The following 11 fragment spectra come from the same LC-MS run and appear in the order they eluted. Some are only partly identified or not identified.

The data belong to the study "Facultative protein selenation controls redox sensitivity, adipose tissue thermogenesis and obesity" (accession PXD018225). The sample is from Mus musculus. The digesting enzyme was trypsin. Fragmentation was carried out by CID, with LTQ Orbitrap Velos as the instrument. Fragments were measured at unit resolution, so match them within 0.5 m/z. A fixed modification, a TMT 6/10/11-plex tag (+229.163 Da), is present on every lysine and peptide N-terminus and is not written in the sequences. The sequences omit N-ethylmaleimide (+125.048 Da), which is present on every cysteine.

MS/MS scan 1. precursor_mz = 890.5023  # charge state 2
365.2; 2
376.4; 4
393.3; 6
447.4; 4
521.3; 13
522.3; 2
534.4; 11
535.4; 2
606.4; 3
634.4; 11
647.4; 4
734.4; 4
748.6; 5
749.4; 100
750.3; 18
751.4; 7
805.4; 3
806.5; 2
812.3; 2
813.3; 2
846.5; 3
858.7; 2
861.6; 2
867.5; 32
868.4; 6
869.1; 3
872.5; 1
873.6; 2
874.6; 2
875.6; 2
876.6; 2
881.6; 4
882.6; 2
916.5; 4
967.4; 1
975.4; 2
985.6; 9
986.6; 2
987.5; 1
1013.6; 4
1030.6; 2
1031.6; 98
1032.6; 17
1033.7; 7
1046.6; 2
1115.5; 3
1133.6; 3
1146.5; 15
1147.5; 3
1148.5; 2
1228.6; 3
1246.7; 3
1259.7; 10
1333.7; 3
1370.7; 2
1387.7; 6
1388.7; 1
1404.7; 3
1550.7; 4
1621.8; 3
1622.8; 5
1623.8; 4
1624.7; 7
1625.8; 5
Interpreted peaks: 376.4 is y1, 447.4 is y2, 534.4 is y3, 647.4 is y4, 734.4 is y5, 805.4 is y6, 1031.6 is y8, 1146.5 is y9, 1259.7 is y10, 393.3 is b1, 521.3 is b2, 634.4 is b3, 749.4 is b4, 846.5 is b5, 1046.6 is b7, 1133.6 is b8, 1246.7 is b9, 1333.7 is b10, 1404.7 is b11, 916.5 is y7-H2O, 1013.6 is y8-H2O, 1370.7 is y11-NH3, 1115.5 is b8-H2O, 1228.6 is b9-H2O, 365.2 is a1, 606.4 is a3, 881.6 is prec-H2O++, 522.3 is b2 isotope, 535.4 is y3 isotope, 750.3 is b4 isotope, 806.5 is y6 isotope, 1032.6 is y8 isotope, 1147.5 is y9 isotope
ID: YQLDPT(fo)ASISAK
Match confidence: 90%
Also possible: n/a

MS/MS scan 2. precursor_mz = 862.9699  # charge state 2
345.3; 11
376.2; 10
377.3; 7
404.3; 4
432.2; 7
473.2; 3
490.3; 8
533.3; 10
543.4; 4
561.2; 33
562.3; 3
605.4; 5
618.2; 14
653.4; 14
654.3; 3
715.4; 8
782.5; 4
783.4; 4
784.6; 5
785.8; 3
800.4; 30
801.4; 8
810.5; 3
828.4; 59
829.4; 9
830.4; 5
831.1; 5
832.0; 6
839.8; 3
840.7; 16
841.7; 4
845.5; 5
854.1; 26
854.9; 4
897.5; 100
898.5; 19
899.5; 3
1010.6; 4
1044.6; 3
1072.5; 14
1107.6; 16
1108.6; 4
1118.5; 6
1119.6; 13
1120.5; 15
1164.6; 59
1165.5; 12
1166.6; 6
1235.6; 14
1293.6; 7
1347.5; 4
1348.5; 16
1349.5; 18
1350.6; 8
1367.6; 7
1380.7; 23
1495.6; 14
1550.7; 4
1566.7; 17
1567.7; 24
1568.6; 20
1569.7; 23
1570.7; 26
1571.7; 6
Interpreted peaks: 376.2 is y1, 490.3 is y2, 653.4 is y3, 800.4 is y4, 897.5 is y5, 1010.6 is y6, 1107.6 is y7, 1164.6 is y8, 1293.6 is y9, 1380.7 is y10, 345.3 is b1, 432.2 is b2, 561.2 is b3, 618.2 is b4, 715.4 is b5, 828.4 is b6, 1072.5 is b8, 1235.6 is b9, 1349.5 is b10, 473.2 is y2-NH3, 782.5 is y4-H2O, 810.5 is b6-H2O, 404.3 is a2, 533.3 is a3, 1044.6 is a8, 854.1 is prec-H2O++, 562.3 is b3 isotope, 654.3 is y3 isotope, 801.4 is y4 isotope, 829.4 is b6 isotope, 898.5 is y5 isotope, 1108.6 is y7 isotope, 1165.5 is y8 isotope, 1350.6 is b10 isotope
ID: DSQ(deam)GPLPFYNK
Match confidence: 99%
Also possible: n/a

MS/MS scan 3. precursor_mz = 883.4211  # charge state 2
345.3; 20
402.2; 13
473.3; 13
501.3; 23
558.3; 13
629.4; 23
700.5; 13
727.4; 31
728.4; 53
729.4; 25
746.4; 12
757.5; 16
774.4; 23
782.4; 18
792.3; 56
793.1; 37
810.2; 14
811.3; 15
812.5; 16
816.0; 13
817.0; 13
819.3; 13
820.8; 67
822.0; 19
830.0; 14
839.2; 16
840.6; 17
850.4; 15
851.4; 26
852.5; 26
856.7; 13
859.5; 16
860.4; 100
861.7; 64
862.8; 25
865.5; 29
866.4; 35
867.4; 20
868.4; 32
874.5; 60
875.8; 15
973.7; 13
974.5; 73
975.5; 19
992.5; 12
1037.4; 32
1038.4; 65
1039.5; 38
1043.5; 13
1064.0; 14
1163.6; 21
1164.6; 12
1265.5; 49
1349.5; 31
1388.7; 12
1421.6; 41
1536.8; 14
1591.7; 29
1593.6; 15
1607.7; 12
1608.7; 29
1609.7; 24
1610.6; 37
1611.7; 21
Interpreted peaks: 792.3 is y6, 1038.4 is y8, 1265.5 is y11, 1421.6 is y13, 345.3 is b1, 402.2 is b2, 501.3 is b3, 558.3 is b4, 629.4 is b5, 728.4 is b6, 859.5 is b7, 974.5 is b8, 1349.5 is b11, 1591.7 is b13, 774.4 is y6-H2O, 473.3 is a3, 700.5 is a6, 874.5 is prec-H2O++, 729.4 is b6 isotope, 975.5 is b8 isotope, 1039.5 is y8 isotope
ID: DGVGAVMDS(fo)MELER
Match confidence: 80%
Also possible: n/a

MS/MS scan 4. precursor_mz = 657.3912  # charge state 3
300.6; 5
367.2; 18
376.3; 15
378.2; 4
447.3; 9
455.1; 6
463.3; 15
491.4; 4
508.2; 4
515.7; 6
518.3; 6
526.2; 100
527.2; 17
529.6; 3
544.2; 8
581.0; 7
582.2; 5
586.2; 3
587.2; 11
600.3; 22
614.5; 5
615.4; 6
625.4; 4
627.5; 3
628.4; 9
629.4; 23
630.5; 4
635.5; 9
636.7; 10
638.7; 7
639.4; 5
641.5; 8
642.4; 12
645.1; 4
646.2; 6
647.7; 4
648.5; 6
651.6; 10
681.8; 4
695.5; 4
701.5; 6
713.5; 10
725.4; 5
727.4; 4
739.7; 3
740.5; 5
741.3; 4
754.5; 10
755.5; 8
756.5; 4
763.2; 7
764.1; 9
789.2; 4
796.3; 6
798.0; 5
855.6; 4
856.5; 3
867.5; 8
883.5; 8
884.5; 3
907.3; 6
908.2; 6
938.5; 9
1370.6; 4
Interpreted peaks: 376.3 is y1, 463.3 is y2, 600.3 is y3, 713.5 is y4, 544.2 is y7++, 642.4 is b4, 883.5 is b6, 629.4 is b9++, 1370.6 is b10, 754.5 is b11++, 798.0 is b12++, 695.5 is y4-H2O, 651.6 is prec-H2O+++, 884.5 is b6 isotope
ID: S(fo)SPLIQFNLLHSK
Match confidence: 45%
Also possible: SS(fo)PLIQFNLLHSK [45%]
Positional isomers that this scan does not fully resolve.

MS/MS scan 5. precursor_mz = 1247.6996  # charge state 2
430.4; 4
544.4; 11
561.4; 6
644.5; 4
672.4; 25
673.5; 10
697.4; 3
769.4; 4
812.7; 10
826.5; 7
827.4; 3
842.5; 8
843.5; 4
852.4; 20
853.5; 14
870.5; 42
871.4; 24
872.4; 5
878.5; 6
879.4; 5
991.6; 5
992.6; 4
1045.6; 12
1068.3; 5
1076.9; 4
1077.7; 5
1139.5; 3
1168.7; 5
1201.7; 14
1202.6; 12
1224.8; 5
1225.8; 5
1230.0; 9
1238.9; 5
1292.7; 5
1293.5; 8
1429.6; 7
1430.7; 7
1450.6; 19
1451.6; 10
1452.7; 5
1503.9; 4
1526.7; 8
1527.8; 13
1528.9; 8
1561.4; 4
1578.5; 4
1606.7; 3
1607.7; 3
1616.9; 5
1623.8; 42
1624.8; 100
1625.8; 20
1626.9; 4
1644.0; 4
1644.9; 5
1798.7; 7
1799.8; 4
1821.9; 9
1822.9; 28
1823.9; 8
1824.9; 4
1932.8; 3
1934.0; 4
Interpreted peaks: 878.5 is y6, 991.6 is y7, 1201.7 is y9, 1429.6 is y11, 1526.7 is y12, 1623.8 is y13, 812.7 is y13++, 1821.9 is y15, 544.4 is b3, 672.4 is b4, 769.4 is b5, 870.5 is b6, 1292.7 is b10, 1606.7 is y13-NH3, 852.4 is b6-H2O, 644.5 is a4, 842.5 is a6, 673.5 is b4 isotope, 871.4 is b6 isotope, 992.6 is y7 isotope, 1202.6 is y9 isotope, 1430.7 is y11 isotope, 1607.7 is y13-NH3 isotope
ID: SLNQPTPPPMPILSQSEAK as its M+1 isotope
Match confidence: 95%
Also possible: n/a

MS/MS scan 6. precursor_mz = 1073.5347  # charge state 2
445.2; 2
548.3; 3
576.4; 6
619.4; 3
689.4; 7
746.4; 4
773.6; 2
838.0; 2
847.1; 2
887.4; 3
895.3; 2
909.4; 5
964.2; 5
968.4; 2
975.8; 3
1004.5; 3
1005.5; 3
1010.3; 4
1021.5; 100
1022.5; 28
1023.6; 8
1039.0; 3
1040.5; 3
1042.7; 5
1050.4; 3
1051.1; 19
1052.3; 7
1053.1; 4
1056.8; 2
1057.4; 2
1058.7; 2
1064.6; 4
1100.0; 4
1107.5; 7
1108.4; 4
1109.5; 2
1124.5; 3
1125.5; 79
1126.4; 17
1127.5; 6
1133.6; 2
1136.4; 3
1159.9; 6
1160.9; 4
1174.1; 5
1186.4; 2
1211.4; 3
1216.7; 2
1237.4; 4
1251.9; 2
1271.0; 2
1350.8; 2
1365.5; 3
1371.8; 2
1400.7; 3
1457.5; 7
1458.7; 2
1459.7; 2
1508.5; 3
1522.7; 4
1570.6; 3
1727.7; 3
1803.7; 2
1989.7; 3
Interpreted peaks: 1021.5 is y8, 1136.4 is y9, 619.4 is y10++, 1400.7 is y11, 1457.5 is y12, 445.2 is b2, 576.4 is b3, 689.4 is b4, 746.4 is b5, 909.4 is b6, 1010.3 is b7, 1125.5 is b8, 1727.7 is b13, 1004.5 is y8-NH3, 1107.5 is b8-H2O, 1064.6 is prec-H2O++, 1022.5 is y8 isotope, 1126.4 is b8 isotope, 1458.7 is y12 isotope
ID: TNMLGYTDPQFTELMR
Match confidence: 99%
Also possible: n/a

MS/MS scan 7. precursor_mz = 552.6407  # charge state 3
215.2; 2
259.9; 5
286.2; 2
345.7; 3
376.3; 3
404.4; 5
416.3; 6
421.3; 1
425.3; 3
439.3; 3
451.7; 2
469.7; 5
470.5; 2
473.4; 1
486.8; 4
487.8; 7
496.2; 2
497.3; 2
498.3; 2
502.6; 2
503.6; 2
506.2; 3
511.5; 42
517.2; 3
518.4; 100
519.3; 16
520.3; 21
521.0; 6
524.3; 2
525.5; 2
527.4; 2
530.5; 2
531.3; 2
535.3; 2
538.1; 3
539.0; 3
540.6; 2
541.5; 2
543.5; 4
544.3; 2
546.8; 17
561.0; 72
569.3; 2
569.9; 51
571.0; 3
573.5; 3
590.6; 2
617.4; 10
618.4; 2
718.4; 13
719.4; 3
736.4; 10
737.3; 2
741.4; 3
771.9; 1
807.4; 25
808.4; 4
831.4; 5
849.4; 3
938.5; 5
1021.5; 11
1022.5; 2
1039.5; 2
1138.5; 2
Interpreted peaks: 421.3 is y3, 518.4 is y4, 617.4 is y5, 718.4 is y6, 849.4 is y7, 425.3 is y7++, 573.5 is b3, 736.4 is b4, 807.4 is b5, 938.5 is b6, 469.7 is b6++, 1039.5 is b7, 520.3 is b7++, 1138.5 is b8, 569.9 is b8++, 741.4 is b11++, 1021.5 is b7-H2O, 511.5 is b7-H2O++, 561.0 is b8-H2O++, 546.8 is prec-H2O+++, 519.3 is y4 isotope, 719.4 is y6 isotope, 737.3 is b4 isotope, 808.4 is b5 isotope, 1022.5 is b7-H2O isotope
ID: LTT(fo)YAMTVPFVR
Match confidence: 45%
Also possible: LT(fo)TYAMTVPFVR [45%]
Positional isomers that this scan does not fully resolve.

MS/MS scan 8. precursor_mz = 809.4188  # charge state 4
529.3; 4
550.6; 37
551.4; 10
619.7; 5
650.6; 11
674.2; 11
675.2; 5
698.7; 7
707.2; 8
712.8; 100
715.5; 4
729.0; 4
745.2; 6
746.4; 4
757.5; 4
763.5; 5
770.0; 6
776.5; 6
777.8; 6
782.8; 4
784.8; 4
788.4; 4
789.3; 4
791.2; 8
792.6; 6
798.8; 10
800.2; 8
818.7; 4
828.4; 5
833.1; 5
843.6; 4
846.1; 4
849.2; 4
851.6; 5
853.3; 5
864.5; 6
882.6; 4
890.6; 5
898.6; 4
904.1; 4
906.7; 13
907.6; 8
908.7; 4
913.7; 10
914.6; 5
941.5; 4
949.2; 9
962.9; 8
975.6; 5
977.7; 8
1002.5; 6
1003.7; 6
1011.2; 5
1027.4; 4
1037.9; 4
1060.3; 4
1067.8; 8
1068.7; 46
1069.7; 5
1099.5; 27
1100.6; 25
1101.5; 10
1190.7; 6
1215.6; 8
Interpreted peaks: 1099.5 is y9, 550.6 is y9++, 849.2 is b5, 906.7 is b13++, 650.6 is b14+++, 1068.7 is b16++, 712.8 is b16+++
ID: DLM(ox)LMS(fo)HLQDNIQHADPPVQILYNR
Match confidence: 40%
Also possible: DLMLM(ox)S(fo)HLQDNIQHADPPVQILYNR [40%]
Positional isomers that this scan does not fully resolve.

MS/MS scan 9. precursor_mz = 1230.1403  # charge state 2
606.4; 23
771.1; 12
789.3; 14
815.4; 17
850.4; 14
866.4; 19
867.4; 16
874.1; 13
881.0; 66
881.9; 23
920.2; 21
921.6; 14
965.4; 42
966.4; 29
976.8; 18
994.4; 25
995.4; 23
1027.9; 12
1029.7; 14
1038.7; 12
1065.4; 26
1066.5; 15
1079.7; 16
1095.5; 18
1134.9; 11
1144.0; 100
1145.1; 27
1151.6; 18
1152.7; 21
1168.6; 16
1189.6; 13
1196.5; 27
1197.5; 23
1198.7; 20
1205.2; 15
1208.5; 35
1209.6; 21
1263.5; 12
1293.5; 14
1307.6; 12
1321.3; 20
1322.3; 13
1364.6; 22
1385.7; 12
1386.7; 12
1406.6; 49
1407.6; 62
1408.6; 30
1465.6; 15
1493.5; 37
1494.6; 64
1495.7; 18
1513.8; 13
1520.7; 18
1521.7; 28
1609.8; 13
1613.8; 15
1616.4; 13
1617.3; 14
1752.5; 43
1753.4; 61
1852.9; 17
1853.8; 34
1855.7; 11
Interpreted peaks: 1095.5 is y7, 1208.5 is y8, 1307.6 is y9, 1493.5 is y10, 1852.9 is y13, 965.4 is b6, 1494.6 is b10, 850.4 is y5 or b5, 966.4 is b6 isotope, 1209.6 is y8 isotope, 1495.7 is b10 isotope
ID: NVYPFDWVIMNTMQNK as its M+1 isotope
Match confidence: 60%
Also possible: N(deam)VYPFDWVIMNTMQNK [10%]
The extra dalton could be deamidation or an isotope peak.

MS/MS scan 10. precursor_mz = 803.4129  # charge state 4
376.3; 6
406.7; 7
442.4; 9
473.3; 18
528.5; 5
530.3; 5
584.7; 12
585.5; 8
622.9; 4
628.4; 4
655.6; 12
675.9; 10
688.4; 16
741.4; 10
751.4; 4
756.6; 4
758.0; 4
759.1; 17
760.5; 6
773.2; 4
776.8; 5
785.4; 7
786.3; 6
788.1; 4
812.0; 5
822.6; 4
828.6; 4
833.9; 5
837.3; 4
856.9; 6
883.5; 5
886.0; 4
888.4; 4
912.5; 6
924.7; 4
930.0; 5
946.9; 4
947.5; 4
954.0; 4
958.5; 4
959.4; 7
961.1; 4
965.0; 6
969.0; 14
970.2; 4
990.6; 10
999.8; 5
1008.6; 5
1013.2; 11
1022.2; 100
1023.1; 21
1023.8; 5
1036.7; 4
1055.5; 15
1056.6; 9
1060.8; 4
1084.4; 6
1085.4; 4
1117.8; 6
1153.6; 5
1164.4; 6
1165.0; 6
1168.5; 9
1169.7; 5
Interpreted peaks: 628.4 is b4, 741.4 is b5, 883.5 is b7, 442.4 is b7++, 1055.5 is b9, 1168.5 is b10, 1056.6 is b9 isotope, 1169.7 is b10 isotope
ID: LDIGLAAGDIPVQYCPQPTNGM(ox)VYFR as its M+2 isotope
Match confidence: 25%
Also possible: LDIGLAAGDIP(ox)VQYCPQPTNGMVYFR as its M+2 isotope [20%]; LDIGLAAGDIPVQYCP(ox)QPTNGMVYFR as its M+2 isotope [15%]; LDIGLAAGDIPVQYCPQPTN(deam)GM(ox)VYFR as its M+1 isotope [5%]

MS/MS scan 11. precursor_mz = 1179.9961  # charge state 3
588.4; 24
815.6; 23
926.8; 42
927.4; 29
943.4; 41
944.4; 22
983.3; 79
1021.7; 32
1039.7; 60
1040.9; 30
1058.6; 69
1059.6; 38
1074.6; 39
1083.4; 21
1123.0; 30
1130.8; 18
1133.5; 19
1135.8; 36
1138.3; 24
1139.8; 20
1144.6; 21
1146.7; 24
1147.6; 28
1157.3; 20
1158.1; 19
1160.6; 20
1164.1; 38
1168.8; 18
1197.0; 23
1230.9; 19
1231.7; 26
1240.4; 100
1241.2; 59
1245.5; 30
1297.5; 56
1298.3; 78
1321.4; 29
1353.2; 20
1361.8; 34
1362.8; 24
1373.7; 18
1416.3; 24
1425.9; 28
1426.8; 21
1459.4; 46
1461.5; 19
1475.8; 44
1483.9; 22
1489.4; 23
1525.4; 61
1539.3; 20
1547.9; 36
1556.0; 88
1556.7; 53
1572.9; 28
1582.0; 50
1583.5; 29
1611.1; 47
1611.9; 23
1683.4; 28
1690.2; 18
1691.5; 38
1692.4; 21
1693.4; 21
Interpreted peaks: 588.4 is y3, 815.6 is y5, 1245.5 is y9, 1373.7 is y10, 1058.6 is y18++, 1164.1 is y20++, 1298.3 is y22++, 1483.9 is y25++, 1611.1 is y28++, 943.4 is b7, 926.8 is b16++, 983.3 is b17++, 1039.7 is b18++, 1083.4 is b19++, 1240.4 is b22++, 1475.8 is b26++, 1525.4 is b27++, 1582.0 is b28++, 1138.3 is b20-H2O++, 1353.2 is b24-H2O++, 1572.9 is b28-H2O++
ID: SPASIEELRPLEAASAILSQADN(deam)EQVVLK
Match confidence: 70%
Also possible: SPASIEELRPLEAASAILSQ(deam)ADNEQVVLK [10%]
Positional isomers that this scan does not fully resolve.